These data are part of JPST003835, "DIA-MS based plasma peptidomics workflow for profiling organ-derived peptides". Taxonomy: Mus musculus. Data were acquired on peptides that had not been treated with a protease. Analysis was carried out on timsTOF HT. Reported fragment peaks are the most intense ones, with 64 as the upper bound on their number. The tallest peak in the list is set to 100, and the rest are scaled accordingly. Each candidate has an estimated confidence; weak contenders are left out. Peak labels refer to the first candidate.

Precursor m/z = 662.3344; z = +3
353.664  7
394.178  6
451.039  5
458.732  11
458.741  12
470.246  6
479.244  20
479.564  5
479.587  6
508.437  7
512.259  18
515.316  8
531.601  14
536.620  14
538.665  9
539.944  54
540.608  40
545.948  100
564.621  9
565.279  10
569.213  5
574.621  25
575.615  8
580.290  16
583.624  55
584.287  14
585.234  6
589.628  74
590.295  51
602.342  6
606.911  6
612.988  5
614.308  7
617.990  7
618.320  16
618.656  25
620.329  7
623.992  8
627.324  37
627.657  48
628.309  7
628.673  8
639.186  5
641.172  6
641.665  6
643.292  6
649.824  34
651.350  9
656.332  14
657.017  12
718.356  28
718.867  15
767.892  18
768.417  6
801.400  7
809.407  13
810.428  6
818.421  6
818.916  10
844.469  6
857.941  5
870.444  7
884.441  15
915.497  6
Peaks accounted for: y16^3+ at 623.992, b5^2+ at 353.664, b7^2+ +PL at 458.732, b10^2+ +PDV at 614.308, b11^2+ +A at 649.824, b12^2+ +H at 718.356, b13^2+ +V at 767.892, b14^2+ +T at 818.421, b14-18^2+ at 809.407, parent-18^3+ at 656.332, b14^2+ iso1 at 818.916
ID: DRRDYPLPDVAHVTMLS
Conf.: 90%
Not ruled out: none in contention
Formula: C86H137N25O27S
Calculated monoisotopic mass: 1983.9836 Da
Mass error: -1.1 ppm
Bond coverage: 8 of 16
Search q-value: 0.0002
Source protein: Cytochrome c oxidase subunit 4 isoform 1, mitochondrial (Cox4i1, P19783)
Measured neutral mass: 1983.981 Da
Order not fixed by the main ion series: R2-Y5, P6-L7, P8-V10, M15-S17